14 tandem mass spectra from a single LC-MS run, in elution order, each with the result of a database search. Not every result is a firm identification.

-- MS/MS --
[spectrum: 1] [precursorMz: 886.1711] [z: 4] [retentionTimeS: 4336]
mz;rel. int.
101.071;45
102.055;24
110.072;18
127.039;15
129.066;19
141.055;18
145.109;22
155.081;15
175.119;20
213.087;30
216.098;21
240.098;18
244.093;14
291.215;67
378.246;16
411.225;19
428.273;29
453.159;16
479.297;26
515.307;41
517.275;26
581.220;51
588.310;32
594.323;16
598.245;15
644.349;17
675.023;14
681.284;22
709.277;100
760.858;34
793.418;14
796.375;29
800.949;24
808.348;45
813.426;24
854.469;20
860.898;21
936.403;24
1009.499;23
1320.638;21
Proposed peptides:
* [+144.1021]-ATEAAPQPHEASGEAEATEQAPDVSEQADTSK[+144.1021] at M+1 - 90%
Calculated mass: 3539.6379 Da | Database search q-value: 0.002 | Observed mass: 3540.655 Da (M+1 peak)
Fragment assignments:
* 101.071 = immonium Q
* 102.055 = immonium E
* 110.072 = immonium H
* 145.109 = whole tag
* 216.098 = int ASG
* 291.215 = y1
* 378.246 = y2
* 479.297 = y3
* 517.275 = b4
* 588.310 = b5
* 594.323 = y4
* 760.858 = b14++
* 793.418 = y6
* 796.375 = b15++
* 813.426 = b7
* 860.898 = b16++
* 1009.499 = y8
* 1320.638 = y11

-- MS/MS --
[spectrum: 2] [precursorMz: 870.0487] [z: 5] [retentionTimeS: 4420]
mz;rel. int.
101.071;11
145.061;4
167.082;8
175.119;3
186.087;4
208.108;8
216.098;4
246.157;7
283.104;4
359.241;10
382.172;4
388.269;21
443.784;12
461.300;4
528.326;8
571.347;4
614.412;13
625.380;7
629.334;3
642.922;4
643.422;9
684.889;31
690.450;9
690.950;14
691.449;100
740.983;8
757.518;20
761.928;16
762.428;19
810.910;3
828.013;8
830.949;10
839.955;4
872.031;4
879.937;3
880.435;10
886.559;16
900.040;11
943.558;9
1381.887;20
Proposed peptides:
* [+144.1021]-TLPSAK[+144.1021]PASSAS[+79.9663]PGSS[+79.9663]PSSGQQSGSSSVPGPTK[+144.1021]PK[+144.1021]PK[+144.1021] at M+2 - 40%
* [+144.1021]-TLPSAK[+144.1021]PASSAS[+79.9663]PGSSPSS[+79.9663]GQQSGSSSVPGPTK[+144.1021]PK[+144.1021]PK[+144.1021] at M+2 - 10%
* [+144.1021]-TLPSAK[+144.1021]PASSAS[+79.9663]PGSSPS[+79.9663]SGQQSGSSSVPGPTK[+144.1021]PK[+144.1021]PK[+144.1021] at M+2 - 10%
* [+144.1021]-TLPSAK[+144.1021]PASSAS[+79.9663]PGS[+79.9663]SPSSGQQSGSSSVPGPTK[+144.1021]PK[+144.1021]PK[+144.1021] at M+2 - 10%
The doubt is over which residue is modified.
Observed mass: 4345.207 Da (M+2 peak)
Fragment assignments, assuming the first:
* 101.071 = immonium Q
* 145.061 = int GS
* 186.087 = int GQ
* 216.098 = int QS
* 246.157 = b1
* 359.241 = b2
* 388.269 = y2
* 443.784 = b6++
* 461.300 = y9+++
* 528.326 = int PSAK[+144.1021]
* 571.347 = b9++
* 614.412 = y7++
* 625.380 = int PSAK[+144.1021]P
* 642.922 = y8++
* 643.422 = y8++ isotope
* 684.889 = b12-H3PO4++
* 691.449 = y9++
* 740.983 = y10++
* 757.518 = y4
* 761.928 = b14-H3PO4++
* 762.428 = b14-H3PO4++ isotope
* 810.910 = b14++
* 828.013 = y12++
* 886.559 = b6
* 900.040 = y14++
* 943.558 = y15++
* 1381.887 = y9

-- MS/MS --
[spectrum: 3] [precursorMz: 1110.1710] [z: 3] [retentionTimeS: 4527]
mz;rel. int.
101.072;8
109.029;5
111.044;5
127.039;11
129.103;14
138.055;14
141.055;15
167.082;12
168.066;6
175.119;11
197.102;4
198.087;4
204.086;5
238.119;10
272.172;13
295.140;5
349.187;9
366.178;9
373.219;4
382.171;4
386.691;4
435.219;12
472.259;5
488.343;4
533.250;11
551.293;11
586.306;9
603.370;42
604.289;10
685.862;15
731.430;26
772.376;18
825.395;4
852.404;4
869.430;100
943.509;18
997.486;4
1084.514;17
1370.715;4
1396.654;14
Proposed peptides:
* [+144.1021]-AK[+144.1021]DQPDGTSLS[+79.9663]PAQS[+79.9663]PSQSQPPAAC[+57.0215]TPR at M+1 - 80%
* [+144.1021]-AK[+144.1021]DQPDGTS[+79.9663]LSPAQS[+79.9663]PSQSQPPAAC[+57.0215]TPR at M+1 - 15%
The doubt is over which residue is modified.
Observed mass: 3327.491 Da (M+1 peak)
Fragment assignments, assuming the first:
* 101.072 = immonium Q
* 175.119 = y1
* 272.172 = y2
* 373.219 = y3
* 386.691 = y7++
* 435.219 = y8++
* 472.259 = b6++
* 488.343 = b2
* 533.250 = y4
* 551.293 = b8++
* 603.370 = b3
* 604.289 = y5
* 685.862 = b11-H3PO4++
* 731.430 = b4
* 772.376 = y7
* 852.404 = y8-NH3
* 869.430 = y8
* 943.509 = b6
* 997.486 = y9
* 1084.514 = y10
* 1370.715 = b11-H3PO4
* 1396.654 = y13

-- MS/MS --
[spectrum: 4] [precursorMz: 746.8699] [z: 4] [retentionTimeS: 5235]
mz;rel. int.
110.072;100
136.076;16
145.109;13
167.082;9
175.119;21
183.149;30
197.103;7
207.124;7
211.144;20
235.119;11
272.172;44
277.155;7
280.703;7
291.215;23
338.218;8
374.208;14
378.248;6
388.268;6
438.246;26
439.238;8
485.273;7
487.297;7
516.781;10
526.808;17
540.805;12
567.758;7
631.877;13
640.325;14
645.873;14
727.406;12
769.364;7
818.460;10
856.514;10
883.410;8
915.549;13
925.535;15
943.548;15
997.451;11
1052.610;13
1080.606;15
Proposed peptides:
* [+144.1021]-RVQLSQSHPIYISPHNNEAMPS[+79.9663]PR at M+2 - 98%
Calculated mass: 2981.4453 Da | Observed mass: 2983.450 Da (M+2 peak)
Fragment assignments:
* 110.072 = immonium H
* 136.076 = immonium Y
* 145.109 = whole tag
* 175.119 = y1
* 183.149 = int PI-CO
* 207.124 = int HP-CO
* 211.144 = int PI
* 235.119 = int HP
* 272.172 = y2
* 277.155 = int IY
* 374.208 = int PIY
* 438.246 = y4-H3PO4
* 485.273 = b11+++
* 540.805 = b8++
* 567.758 = y10-H3PO4++
* 640.325 = y6-H3PO4
* 645.873 = b10++
* 727.406 = b11++
* 769.364 = y7-H3PO4
* 818.460 = b13-H2O++
* 856.514 = b6
* 883.410 = y8-H3PO4
* 915.549 = a7
* 925.535 = b7-H2O
* 943.548 = b7
* 997.451 = y9-H3PO4
* 1052.610 = a8
* 1080.606 = b8

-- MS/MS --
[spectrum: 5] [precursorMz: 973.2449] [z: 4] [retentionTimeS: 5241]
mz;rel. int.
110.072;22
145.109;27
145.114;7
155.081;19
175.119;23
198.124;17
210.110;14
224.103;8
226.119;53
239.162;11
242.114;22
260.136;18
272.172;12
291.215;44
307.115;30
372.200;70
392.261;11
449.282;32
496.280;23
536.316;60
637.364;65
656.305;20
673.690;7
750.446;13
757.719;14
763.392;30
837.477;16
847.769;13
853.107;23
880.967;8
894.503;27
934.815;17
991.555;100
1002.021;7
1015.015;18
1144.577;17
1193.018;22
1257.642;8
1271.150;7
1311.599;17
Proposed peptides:
* [+144.1021]-DGPGGPQEASRDK[+144.1021]RPLSGPDVST[+79.9663]PQPGSLTSGTK[+144.1021] at M+1 - 35%
* [+144.1021]-DGPGGPQEASRDK[+144.1021]RPLS[+79.9663]GPDVSTPQPGSLTSGTK[+144.1021] at M+1 - 30%
* [+144.1021]-DGPGGPQEASRDK[+144.1021]RPLSGPDVS[+79.9663]TPQPGSLTSGTK[+144.1021] at M+1 - 15%
* [+144.1021]-DGPGGPQEAS[+79.9663]RDK[+144.1021]RPLSGPDVSTPQPGSLTSGTK[+144.1021] at M+1 - 10%
The doubt is over which residue is modified.
Observed mass: 3888.950 Da (M+1 peak)
Fragment assignments, assuming the first:
* 145.109 = whole tag
* 155.081 = int GP
* 198.124 = int PQ-CO
* 224.103 = int SGP-H2O
* 226.119 = int PQ
* 242.114 = int SGP
* 260.136 = b1
* 291.215 = y1
* 392.261 = y2
* 449.282 = y3
* 496.280 = y9++
* 536.316 = y4
* 637.364 = y5
* 656.305 = b12++
* 750.446 = y6
* 837.477 = y7
* 894.503 = y8
* 991.555 = y9
* 1144.577 = b20-H2O++
* 1311.599 = b12

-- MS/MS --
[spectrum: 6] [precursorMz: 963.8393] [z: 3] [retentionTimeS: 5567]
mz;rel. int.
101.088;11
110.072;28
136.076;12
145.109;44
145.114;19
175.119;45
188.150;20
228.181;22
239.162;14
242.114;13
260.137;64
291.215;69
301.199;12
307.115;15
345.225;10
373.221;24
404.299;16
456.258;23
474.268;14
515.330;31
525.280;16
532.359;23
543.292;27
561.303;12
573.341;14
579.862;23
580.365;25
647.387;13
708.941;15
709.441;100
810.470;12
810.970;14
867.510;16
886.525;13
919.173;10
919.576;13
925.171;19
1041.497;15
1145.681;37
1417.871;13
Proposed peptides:
* [+144.1021]-N[+0.9840]LT[+79.9663]SSSLNDISDK[+144.1021]PEK[+144.1021]DQLK[+144.1021] - 90%
Calculated mass: 2888.4867 Da | Observed mass: 2888.496 Da
Fragment assignments:
* 145.109 = whole tag
* 260.137 = b1
* 291.215 = y1
* 345.225 = a2
* 373.221 = b2
* 404.299 = y2
* 456.258 = b3-H3PO4
* 515.330 = y3-NH3
* 532.359 = y3
* 543.292 = b4-H3PO4
* 573.341 = y7++
* 647.387 = y4
* 709.441 = y8++
* 810.470 = y10++
* 810.970 = y10++ isotope
* 919.576 = y5
* 1145.681 = y7
* 1417.871 = y8

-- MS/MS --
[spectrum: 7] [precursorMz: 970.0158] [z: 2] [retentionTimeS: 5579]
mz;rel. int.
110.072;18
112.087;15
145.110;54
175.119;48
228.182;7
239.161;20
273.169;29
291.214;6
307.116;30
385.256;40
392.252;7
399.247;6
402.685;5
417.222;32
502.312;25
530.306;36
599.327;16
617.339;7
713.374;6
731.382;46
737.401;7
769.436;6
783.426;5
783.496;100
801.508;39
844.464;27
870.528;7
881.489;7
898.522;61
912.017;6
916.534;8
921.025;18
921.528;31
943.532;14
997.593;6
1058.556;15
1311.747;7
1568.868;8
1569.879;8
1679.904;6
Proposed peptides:
* [+144.1021]-QSGLSNLVN[+0.9840]GK[+144.1021]S[+79.9663]PIR - 90%
Calculated mass: 1938.0179 Da | Observed mass: 1938.017 Da
Fragment assignments:
* 112.087 = immonium R-NH3
* 145.110 = whole tag
* 175.119 = y1
* 273.169 = b1
* 385.256 = y3
* 417.222 = b3
* 502.312 = a4
* 530.306 = b4
* 599.327 = b5-H2O
* 617.339 = b5
* 713.374 = b6-H2O
* 731.382 = b6
* 783.496 = y6-H3PO4
* 844.464 = b7
* 898.522 = y7-H3PO4
* 921.025 = prec-H3PO4++
* 921.528 = prec-H3PO4++ isotope
* 943.532 = b8
* 997.593 = y8-H3PO4
* 1058.556 = b9
* 1311.747 = y11-H3PO4

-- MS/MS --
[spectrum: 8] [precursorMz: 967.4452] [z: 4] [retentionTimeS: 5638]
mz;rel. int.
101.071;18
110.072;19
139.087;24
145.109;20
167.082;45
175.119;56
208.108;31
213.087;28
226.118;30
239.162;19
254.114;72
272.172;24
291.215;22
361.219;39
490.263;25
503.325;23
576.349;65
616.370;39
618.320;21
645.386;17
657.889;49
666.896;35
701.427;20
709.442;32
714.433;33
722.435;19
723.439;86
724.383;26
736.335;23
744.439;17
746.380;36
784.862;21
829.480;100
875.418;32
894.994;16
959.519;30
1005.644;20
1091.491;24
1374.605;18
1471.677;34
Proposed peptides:
* [+144.1021]-K[+144.1021]NTTK[+144.1021]PETIPDMEDS[+79.9663]PPVS[+79.9663]DSEEQQESVR at M+1 - 95%
Calculated mass: 3864.7379 Da | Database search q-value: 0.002 | Observed mass: 3865.752 Da (M+1 peak)
Fragment assignments:
* 101.071 = immonium Q
* 145.109 = whole tag
* 175.119 = y1
* 213.087 = int PD
* 361.219 = y3
* 490.263 = y4
* 503.325 = b5++
* 616.370 = b7++
* 618.320 = y5
* 657.889 = b8-H2O++
* 666.896 = b8++
* 714.433 = b9-H2O++
* 723.439 = b9++
* 736.335 = y13-H3PO4++
* 746.380 = y6
* 784.862 = y14-H3PO4++
* 829.480 = b11++
* 875.418 = y7
* 894.994 = b12++
* 959.519 = b13++
* 1005.644 = b5
* 1091.491 = y9
* 1374.605 = y12-H3PO4
* 1471.677 = y13-H3PO4

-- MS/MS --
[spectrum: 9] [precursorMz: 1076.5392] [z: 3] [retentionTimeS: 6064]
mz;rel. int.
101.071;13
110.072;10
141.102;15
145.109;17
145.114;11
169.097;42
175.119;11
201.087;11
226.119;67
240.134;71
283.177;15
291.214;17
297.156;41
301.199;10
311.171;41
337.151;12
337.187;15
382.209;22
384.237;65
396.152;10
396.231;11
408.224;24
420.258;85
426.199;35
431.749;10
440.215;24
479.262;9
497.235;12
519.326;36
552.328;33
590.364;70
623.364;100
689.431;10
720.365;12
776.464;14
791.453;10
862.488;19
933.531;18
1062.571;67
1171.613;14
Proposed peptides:
* [+144.1021]-APAPAAPAAAEPQAEAPAAAASS[+79.9663]EQSVAVK[+144.1021]E at M+1 - 45%
* [+144.1021]-APAPAAPAAAEPQAEAPAAAAS[+79.9663]SEQSVAVK[+144.1021]E at M+1 - 40%
The doubt is over which residue is modified.
Observed mass: 3226.596 Da (M+1 peak)
Fragment assignments, assuming the first:
* 101.071 = immonium Q
* 141.102 = int PA-CO
* 145.109 = whole tag
* 169.097 = int PA
* 201.087 = int AE
* 226.119 = int PQ
* 240.134 = int APA
* 297.156 = int PQA
* 311.171 = int APAA
* 337.187 = int PAPA
* 382.209 = int PAAAA
* 384.237 = b3
* 408.224 = int PAPAA
* 420.258 = y2
* 426.199 = int AEPQ
* 440.215 = int PAAAE
* 479.262 = int PAAPAA
* 497.235 = int PQAEA
* 519.326 = y3
* 552.328 = b5
* 590.364 = y4
* 623.364 = b6
* 689.431 = y5
* 776.464 = y6
* 791.453 = b8
* 862.488 = b9
* 933.531 = b10
* 1062.571 = b11

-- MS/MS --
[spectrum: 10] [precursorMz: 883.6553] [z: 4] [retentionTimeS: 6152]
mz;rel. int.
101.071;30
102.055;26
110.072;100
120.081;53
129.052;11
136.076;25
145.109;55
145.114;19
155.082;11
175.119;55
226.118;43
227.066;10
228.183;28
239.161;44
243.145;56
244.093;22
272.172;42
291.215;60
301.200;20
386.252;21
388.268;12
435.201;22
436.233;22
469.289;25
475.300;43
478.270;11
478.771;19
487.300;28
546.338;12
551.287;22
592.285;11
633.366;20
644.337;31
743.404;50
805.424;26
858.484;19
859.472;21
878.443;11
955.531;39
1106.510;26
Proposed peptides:
* [+144.1021]-QLTPPEGS[+79.9663]SK[+144.1021]SEQDQAENEGEDSAVLMER at M+2 - 15%
* [+144.1021]-QLTPPEGSSK[+144.1021]S[+79.9663]EQDQAENEGEDSAVLMER at M+2 - 15%
* [+144.1021]-QLTPPEGSS[+79.9663]K[+144.1021]SEQDQAENEGEDSAVLMER at M+2 - 15%
* [+144.1021]-QLT[+79.9663]PPEGSSK[+144.1021]SEQDQAENEGEDSAVLMER at M+2 - 10%
The doubt is over which residue is modified.
Observed mass: 3530.592 Da (M+2 peak)
Fragment assignments, assuming the first:
* 101.071 = immonium Q
* 102.055 = immonium E
* 145.109 = whole tag
* 175.119 = y1
* 386.252 = b2
* 435.201 = y3
* 469.289 = b3-H2O
* 487.300 = b3
* 805.424 = y7
* 1106.510 = y10

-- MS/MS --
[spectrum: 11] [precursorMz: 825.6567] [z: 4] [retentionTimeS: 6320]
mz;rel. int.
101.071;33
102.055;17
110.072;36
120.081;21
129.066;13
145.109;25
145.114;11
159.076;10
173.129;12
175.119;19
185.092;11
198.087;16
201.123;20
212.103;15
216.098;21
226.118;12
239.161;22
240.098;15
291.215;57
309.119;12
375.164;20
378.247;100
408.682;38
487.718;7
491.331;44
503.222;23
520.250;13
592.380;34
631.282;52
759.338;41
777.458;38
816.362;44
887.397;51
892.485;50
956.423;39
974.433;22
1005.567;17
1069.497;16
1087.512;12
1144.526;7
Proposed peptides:
* [+144.1021]-DDQQQGASLGTSQDNSQTSSLIDGQTLSK[+144.1021] at M+2 - 85%
* [+144.1021]-DDQQQGASLGTSQDN[+0.9840]SQTSSLIDGQTLSK[+144.1021] at M+1 - 5%
The extra dalton could be deamidation or an isotope peak.
Calculated mass: 3296.5848 Da | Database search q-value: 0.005 | Observed mass: 3298.598 Da (M+2 peak)
Fragment assignments, assuming the first:
* 101.071 = immonium Q
* 129.066 = int GA
* 145.109 = whole tag
* 159.076 = int AS
* 173.129 = int SL-CO
* 198.087 = int SQ-H2O
* 201.123 = int SL
* 216.098 = int SQ
* 291.215 = y1
* 375.164 = b2
* 378.247 = y2
* 491.331 = y3
* 503.222 = b3
* 592.380 = y4
* 631.282 = b4
* 759.338 = b5
* 777.458 = y6
* 816.362 = b6
* 887.397 = b7
* 892.485 = y7
* 956.423 = b8-H2O
* 974.433 = b8
* 1005.567 = y8
* 1069.497 = b9-H2O
* 1087.512 = b9
* 1144.526 = b10

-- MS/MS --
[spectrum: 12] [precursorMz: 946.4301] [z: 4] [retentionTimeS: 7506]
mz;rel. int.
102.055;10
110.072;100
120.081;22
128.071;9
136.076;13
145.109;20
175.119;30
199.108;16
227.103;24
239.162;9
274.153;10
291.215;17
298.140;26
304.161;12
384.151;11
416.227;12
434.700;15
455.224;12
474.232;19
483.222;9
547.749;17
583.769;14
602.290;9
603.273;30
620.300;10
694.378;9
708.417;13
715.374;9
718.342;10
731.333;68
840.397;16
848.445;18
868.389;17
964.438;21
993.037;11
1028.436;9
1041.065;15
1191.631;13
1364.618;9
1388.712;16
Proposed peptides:
* [+144.1021]-EAEEQHPEAVNWEDRPST[+79.9663]PTILGYEVM[+15.9949]EER at M+1 - 50%
* [+144.1021]-EAEEQHPEAVNWEDRPS[+79.9663]TPTILGYEVM[+15.9949]EER at M+1 - 20%
* [+144.1021]-EAEEQHPEAVNWEDRPSTPT[+79.9663]ILGYEVM[+15.9949]EER at M+1 - 15%
The doubt is over which residue is modified.
Observed mass: 3781.691 Da (M+1 peak)
Fragment assignments, assuming the first:
* 102.055 = immonium E
* 110.072 = immonium H
* 136.076 = immonium Y
* 145.109 = whole tag
* 175.119 = y1
* 199.108 = int PT
* 227.103 = int PE
* 274.153 = b1
* 298.140 = int PEA
* 304.161 = y2
* 434.700 = b6++
* 474.232 = b3
* 483.222 = b7++
* 547.749 = b8++
* 603.273 = b4
* 718.342 = y12-NH3++
* 731.333 = b5
* 840.397 = a6
* 868.389 = b6
* 964.438 = y8-CH4SO
* 1028.436 = y8
* 1388.712 = y12-CH4SO

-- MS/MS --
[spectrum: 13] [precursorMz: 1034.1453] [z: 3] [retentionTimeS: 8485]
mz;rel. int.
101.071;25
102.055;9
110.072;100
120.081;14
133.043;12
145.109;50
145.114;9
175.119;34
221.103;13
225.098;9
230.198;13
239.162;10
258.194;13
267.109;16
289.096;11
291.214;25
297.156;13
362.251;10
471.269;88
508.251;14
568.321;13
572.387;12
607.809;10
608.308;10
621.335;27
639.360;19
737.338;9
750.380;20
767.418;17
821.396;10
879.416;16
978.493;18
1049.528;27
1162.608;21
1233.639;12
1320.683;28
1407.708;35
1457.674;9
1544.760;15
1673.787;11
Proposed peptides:
* [+144.1021]-ISGS[+79.9663]PAQSSC[+57.0215]QVEHSSALAVEELGFER at M+1 - 85%
* [+144.1021]-IS[+79.9663]GSPAQSSC[+57.0215]QVEHSSALAVEELGFER at M+1 - 10%
The doubt is over which residue is modified.
Calculated mass: 3098.4138 Da | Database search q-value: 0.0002 | Observed mass: 3099.414 Da (M+1 peak)
Fragment assignments, assuming the first:
* 101.071 = immonium Q
* 102.055 = immonium E
* 110.072 = immonium H
* 120.081 = immonium F
* 133.043 = immonium C(cam)
* 145.109 = whole tag
* 175.119 = y1
* 225.098 = int HS
* 230.198 = a1
* 258.194 = b1
* 267.109 = int EH
* 289.096 = int C[+57.0215]Q
* 297.156 = int PAQ
* 471.269 = b4-H3PO4
* 508.251 = y4
* 568.321 = b5-H3PO4
* 621.335 = y5
* 639.360 = b6-H3PO4
* 737.338 = b6
* 750.380 = y6
* 767.418 = b7-H3PO4
* 879.416 = y7
* 978.493 = y8
* 1049.528 = y9
* 1162.608 = y10
* 1233.639 = y11
* 1320.683 = y12
* 1407.708 = y13
* 1457.674 = b13-H3PO4
* 1544.760 = y14
* 1673.787 = y15

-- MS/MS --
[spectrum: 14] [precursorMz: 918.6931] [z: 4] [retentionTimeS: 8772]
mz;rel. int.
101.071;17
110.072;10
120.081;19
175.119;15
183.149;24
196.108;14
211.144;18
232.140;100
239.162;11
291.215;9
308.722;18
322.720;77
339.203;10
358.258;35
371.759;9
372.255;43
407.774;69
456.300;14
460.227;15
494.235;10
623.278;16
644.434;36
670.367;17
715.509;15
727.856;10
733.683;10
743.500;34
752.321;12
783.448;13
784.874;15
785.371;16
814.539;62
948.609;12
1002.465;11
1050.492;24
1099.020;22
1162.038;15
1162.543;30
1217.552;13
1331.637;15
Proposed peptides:
* [+144.1021]-K[+144.1021]VQVAPLQGS[+79.9663]PPLS[+79.9663]HDDRGFEVIEEFDGR at M+1 - 85%
* [+144.1021]-K[+144.1021]VQVAPLQ[+0.9840]GS[+79.9663]PPLS[+79.9663]HDDRGFEVIEEFDGR - 5%
The extra dalton could be deamidation or an isotope peak.
Calculated mass: 3669.7473 Da | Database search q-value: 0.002 | Observed mass: 3670.743 Da (M+1 peak)
Fragment assignments, assuming the first:
* 101.071 = immonium Q
* 110.072 = immonium H
* 120.081 = immonium F
* 175.119 = y1
* 183.149 = int PL-CO
* 211.144 = int PL
* 232.140 = y2
* 322.720 = b3++
* 339.203 = int PLQ
* 372.255 = b4++
* 407.774 = b5++
* 456.300 = b6++
* 494.235 = y4
* 623.278 = y5
* 644.434 = b3
* 715.509 = a4
* 743.500 = b4
* 752.321 = y6
* 784.874 = y13++
* 785.371 = y13++ isotope
* 814.539 = b5
* 1050.492 = y18-H3PO4++
* 1099.020 = y19-H3PO4++

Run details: This sample is of Mus musculus origin. Sample conditions: material: primary astrocytes; extract: singly phosphorylated peptides; fraction: 2. Enzyme: trypsin. Tandem mass spectra were obtained on Q Exactive.